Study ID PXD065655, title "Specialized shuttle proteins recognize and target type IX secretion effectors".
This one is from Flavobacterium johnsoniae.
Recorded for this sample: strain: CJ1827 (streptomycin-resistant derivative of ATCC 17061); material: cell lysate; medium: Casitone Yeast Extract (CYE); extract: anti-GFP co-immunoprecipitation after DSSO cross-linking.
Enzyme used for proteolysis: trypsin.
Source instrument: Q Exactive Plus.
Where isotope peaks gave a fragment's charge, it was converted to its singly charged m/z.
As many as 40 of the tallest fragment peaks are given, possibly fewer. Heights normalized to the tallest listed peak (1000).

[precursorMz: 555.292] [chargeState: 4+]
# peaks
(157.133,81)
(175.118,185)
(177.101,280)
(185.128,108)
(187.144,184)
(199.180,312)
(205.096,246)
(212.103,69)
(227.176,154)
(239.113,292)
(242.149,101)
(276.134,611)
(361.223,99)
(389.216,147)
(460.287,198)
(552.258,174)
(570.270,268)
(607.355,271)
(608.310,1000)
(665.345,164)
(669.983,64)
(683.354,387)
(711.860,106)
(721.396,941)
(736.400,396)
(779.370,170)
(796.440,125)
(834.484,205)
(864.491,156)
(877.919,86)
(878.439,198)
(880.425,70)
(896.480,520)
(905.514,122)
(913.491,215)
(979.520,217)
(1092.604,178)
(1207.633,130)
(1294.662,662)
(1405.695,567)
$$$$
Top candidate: M[+15.9949]IHATILQSDLDKEFSVVR
Estimated confidence: very strong, 98%
PTMs: oxidation on M1; Calculated mass: 2217.1464 Da; Matched intensity: 45%; Bonds covered: 12 of 18; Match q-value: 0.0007; Taxon: Flavobacterium johnsoniae
Fragment annotation:
- 175.118: y1
- 199.180: int. IL-CO
- 227.176: int. IL
- 242.149: int. LQ
- 460.287: y4
- 552.258: b5-H2O
- 570.270: b5
- 607.355: y5
- 665.345: b6-H2O
- 683.354: b6
- 711.860: y12^2
- 736.400: y6
- 796.440: b7
- 864.491: y7
- 979.520: y8
- 1092.604: y9
- 1207.633: y10
- 1294.662: y11
- 1405.695: y12-NH3